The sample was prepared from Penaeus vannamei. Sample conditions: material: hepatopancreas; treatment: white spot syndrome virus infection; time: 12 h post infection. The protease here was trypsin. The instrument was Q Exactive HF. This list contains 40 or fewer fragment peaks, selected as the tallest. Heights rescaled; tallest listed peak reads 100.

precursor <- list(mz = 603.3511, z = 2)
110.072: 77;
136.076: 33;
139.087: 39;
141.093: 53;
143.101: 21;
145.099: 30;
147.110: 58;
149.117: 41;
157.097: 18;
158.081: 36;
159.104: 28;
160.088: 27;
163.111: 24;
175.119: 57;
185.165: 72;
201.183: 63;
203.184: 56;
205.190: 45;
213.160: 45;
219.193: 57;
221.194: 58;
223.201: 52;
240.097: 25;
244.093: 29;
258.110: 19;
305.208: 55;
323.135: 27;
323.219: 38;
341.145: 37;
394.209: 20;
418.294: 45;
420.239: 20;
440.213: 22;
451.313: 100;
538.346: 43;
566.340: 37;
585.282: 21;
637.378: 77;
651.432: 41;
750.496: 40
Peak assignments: 451.313 y1 +K[iTRAQ8plex], 566.340 y2 +D, 637.378 y3 +A, 213.160 b2 +LV, 185.165 a2
Ranked matches:
1. LVENIADK[iTRAQ8plex] (98%)
Mods: an iTRAQ 8-plex tag on K8 | Elemental formula: C46[13C]7H92N13[15N]O17 | Calculated monoisotopic mass: 1204.6970 Da | Mass error: -7.8 ppm | Protein: Ectonucleotide pyrophosphatase/phosphodiesterase family member 6 (C7M84_002688, A0A3R7QUA1) | Location: 277-284 | Observed mass: 1204.688 Da | Order not shown by the fragments: L1-V2, E3-I5